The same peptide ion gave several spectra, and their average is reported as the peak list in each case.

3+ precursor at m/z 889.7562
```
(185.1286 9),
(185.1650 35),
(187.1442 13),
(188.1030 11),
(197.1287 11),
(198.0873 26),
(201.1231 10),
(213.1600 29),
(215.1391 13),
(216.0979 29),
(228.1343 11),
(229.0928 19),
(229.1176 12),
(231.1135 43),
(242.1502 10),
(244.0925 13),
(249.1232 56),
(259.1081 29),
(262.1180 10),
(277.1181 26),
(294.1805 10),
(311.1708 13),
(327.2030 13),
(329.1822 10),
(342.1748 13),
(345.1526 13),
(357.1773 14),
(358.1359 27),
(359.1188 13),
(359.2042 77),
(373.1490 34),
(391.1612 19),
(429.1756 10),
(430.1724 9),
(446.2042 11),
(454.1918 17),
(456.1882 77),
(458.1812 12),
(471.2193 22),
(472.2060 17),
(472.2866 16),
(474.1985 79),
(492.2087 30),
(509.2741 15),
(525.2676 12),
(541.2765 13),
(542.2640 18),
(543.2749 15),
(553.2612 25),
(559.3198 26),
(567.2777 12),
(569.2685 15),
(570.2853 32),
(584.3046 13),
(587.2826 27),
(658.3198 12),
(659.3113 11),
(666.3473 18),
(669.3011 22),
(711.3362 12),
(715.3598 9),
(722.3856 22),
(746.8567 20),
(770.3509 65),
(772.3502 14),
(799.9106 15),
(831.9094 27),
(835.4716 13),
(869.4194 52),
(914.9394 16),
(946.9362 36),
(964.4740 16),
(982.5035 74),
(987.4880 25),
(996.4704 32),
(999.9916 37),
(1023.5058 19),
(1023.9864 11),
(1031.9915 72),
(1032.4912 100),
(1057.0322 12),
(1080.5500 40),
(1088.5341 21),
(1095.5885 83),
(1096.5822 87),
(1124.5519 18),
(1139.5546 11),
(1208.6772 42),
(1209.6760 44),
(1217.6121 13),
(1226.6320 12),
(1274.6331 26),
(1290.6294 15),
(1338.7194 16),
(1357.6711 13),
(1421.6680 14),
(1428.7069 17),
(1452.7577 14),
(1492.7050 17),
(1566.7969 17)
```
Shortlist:
* EFNTIAVDDGIAM(+15.99)GHGGMLYSLPSR (90%)
* EFNTIAVDDGIAMGHGGM(+15.99)LYSLPSR (5%)
The doubt is over which residue is modified.
Intensity explained: 44%; Bond coverage: 17 of 24; Protein match: Dihydroxy-acid dehydratase (ilvD, P05791); Protein positions: 73-97; Stretches of unproven order: E1-F2, G10-I11, G16-M18, P23-R25
Peak identities (best match): y4-NH3²⁺ (228.1343) | internal GIA (242.1502) | a2 (249.1232) | b2-H2O (259.1081) | b2 (277.1181) | internal NTI-H2O (311.1708) | internal NTI (329.1822) | y3-NH3 (342.1748) | internal DGIA (357.1773) | y3 (359.2042) | b3-H2O (373.1490) | b3 (391.1612) | y4 (472.2866) | b4-H2O (474.1985) | b4 (492.2087) | y5 (559.3198) | b5-H2O (587.2826) | b6-H2O (658.3198) | y13²⁺ (711.3362) | y6 (722.3856) | y14²⁺ (746.8567) | y16-CH4SO²⁺ (799.9106) | y16²⁺ (831.9094) | y7 (835.4716) | y18-CH4SO²⁺ (914.9394) | y18²⁺ (946.9362) | y19-CH4SO²⁺ (964.4740) | y19²⁺ (996.4704) | y20-CH4SO²⁺ (999.9916) | y20²⁺ (1031.9915) | y20²⁺ isotope (1032.4912) | y10 (1080.5500) | y21²⁺ (1088.5341) | y11 (1217.6121) | y12 (1274.6331) | y13-CH4SO (1357.6711) | y13 (1421.6680) | y14-CH4SO (1428.7069) | y14 (1492.7050)

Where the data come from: Species sampled: Escherichia coli. Fragmentation = HCD.